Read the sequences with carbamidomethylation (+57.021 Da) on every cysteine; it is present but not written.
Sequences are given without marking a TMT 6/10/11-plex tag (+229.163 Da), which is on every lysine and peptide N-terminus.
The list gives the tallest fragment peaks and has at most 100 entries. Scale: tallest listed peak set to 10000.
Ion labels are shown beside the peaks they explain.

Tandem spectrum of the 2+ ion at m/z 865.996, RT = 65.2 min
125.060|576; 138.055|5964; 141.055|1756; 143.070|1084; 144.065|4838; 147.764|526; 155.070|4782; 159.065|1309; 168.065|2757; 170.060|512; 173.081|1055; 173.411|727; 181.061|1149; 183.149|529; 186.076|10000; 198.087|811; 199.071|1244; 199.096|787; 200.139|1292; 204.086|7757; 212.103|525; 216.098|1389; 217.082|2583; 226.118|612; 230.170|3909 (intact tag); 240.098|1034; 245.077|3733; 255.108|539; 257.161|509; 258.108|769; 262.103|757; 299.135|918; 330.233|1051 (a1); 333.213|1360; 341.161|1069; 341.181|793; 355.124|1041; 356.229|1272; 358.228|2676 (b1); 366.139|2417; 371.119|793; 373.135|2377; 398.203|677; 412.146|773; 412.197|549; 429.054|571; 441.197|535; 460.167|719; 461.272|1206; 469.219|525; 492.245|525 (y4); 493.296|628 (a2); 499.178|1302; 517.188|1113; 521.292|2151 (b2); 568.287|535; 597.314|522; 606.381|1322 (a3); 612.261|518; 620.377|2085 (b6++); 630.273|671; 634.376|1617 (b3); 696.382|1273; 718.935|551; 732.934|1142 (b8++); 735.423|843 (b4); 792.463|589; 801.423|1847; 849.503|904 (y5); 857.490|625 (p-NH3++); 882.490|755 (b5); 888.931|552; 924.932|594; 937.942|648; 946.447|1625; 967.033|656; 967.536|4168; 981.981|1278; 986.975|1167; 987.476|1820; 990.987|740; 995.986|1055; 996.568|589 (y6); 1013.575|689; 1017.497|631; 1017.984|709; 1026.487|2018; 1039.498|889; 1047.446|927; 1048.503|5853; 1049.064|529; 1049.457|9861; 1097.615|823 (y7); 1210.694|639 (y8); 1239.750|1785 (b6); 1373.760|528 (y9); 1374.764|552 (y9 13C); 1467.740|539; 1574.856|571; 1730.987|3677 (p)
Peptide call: QYLTFKPQTF - 80%; or something unlisted - 20%
Observed mass: 1729.977 Da

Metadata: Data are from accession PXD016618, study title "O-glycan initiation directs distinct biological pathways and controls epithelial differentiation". Sample from Homo sapiens. Conditions of this sample: run type: fraction series; strain: HaCaT; material: keratinocyte cell line; extract: Jacalin lectin enriched desialylated O-glycopeptides; method: TMT10plex, Orbitrap Fusion, HCD/ETD; mixed conditions: wild type, GALNT1 knockout, GALNT2 knockout, GALNT3 knockout (three clones each); fraction: high pH fraction 8. The sample was digested using trypsin.